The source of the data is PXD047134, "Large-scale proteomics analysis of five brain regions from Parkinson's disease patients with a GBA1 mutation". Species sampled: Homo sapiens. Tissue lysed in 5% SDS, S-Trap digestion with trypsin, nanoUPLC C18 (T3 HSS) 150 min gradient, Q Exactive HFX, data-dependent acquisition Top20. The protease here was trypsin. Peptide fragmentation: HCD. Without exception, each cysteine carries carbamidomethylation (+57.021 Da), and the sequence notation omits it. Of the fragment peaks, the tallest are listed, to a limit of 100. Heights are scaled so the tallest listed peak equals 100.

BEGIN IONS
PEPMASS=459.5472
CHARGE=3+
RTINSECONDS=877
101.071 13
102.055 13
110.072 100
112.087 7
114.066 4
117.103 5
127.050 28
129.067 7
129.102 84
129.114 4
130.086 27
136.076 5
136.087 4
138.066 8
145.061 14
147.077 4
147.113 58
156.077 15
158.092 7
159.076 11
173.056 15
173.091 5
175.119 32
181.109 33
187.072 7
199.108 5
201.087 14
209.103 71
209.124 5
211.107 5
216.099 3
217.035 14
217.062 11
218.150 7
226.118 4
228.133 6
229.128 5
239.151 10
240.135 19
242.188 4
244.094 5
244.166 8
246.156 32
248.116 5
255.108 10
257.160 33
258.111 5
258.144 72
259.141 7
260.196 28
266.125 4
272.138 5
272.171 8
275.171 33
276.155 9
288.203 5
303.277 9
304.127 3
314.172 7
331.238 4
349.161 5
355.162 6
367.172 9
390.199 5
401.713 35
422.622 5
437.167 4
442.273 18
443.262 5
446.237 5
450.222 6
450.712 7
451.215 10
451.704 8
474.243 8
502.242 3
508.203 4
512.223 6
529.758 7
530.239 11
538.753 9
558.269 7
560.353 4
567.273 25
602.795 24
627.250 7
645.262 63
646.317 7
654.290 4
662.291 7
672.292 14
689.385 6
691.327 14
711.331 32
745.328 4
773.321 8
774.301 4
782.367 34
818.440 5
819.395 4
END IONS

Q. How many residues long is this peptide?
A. Peptide length = 12 residues.

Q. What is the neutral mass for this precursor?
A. 1375.620 Da, calculated as (m/z − 1.00728) × 3.

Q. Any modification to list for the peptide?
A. No, nothing to report.

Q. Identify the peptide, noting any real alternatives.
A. GDAGEEEEKREK
Assignment confidence: 0.99
Other candidates: none close

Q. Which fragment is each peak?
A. 102.06 = immonium E | 112.09 = immonium R-NH3 | 129.10 = y1-H2O | 129.11 = immonium R | 130.09 = y1-NH3 | 145.06 = a2 | 147.11 = y1 | 173.06 = b2 | 216.10 = a3 | 244.09 = b3 | 258.11 = int. AGE | 258.14 = y2-H2O | 272.17 = y4-NH3++ | 276.16 = y2 | 474.24 = y7++ | 529.76 = y8-H2O++ | 558.27 = y9-H2O++ | 560.35 = y4 | 567.27 = y9++ | 602.80 = y10++ | 689.39 = y5 | 818.44 = y6

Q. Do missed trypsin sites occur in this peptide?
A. 2 missed: after K9 and R10.

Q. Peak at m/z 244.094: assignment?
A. That peak, m/z 244.094, is b3: the first 3 residues (GDA), charge 1+.

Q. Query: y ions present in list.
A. y1, y2, y4, y5, y6, y7, y9 and y10.